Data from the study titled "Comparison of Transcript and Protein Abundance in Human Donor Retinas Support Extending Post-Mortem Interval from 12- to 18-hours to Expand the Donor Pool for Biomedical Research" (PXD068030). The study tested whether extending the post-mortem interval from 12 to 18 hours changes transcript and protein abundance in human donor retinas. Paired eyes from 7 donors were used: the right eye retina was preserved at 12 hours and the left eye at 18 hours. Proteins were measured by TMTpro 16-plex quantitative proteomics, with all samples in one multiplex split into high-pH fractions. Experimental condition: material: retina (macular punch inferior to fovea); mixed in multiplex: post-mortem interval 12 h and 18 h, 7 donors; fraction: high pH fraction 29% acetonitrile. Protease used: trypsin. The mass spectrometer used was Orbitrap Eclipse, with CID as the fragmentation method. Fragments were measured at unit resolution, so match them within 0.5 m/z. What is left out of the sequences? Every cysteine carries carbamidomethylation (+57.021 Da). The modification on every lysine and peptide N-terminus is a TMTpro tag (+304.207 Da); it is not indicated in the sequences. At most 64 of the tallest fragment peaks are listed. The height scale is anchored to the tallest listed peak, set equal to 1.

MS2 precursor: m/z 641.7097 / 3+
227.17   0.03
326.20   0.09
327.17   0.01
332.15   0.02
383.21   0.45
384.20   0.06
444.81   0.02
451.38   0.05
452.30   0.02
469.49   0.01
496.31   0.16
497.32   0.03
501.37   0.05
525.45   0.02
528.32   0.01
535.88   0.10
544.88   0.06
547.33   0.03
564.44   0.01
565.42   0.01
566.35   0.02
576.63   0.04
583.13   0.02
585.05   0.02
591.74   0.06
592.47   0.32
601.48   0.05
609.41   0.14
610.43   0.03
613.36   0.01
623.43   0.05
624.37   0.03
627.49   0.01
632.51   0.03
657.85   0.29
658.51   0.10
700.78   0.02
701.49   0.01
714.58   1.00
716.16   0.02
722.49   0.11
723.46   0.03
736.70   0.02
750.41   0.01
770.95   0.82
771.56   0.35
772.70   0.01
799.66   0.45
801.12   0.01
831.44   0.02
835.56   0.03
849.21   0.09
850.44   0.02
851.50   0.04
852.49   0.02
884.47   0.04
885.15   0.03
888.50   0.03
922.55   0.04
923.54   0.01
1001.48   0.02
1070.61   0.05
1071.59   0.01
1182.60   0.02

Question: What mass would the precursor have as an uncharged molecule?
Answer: (m/z − 1.00728) × 3 = 1922.107 Da.

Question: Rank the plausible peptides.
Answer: EIPDEISILLLGVAH
Match probability: 99%

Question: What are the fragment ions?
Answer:
mz,ion
714.58,b10++
770.95,b11++
799.66,b12++
383.21,y4+
592.47,b8-H2O++
657.85,b9++
496.31,y5+
609.41,y6+
722.49,y7+
535.88,b7-H2O++
849.21,b13++
326.20,y3+
544.88,b7++
384.20,y4+ isotope
601.48,b8++
1070.61,b7-H2O+
884.47,b14++
922.55,y9+
888.50,b5+
723.46,y7+ isotope
497.32,y5+ isotope
835.56,y8+
610.43,y6+ isotope
547.33,b2+
227.17,y2+
923.54,y9+ isotope
1071.59,b7-H2O+ isotope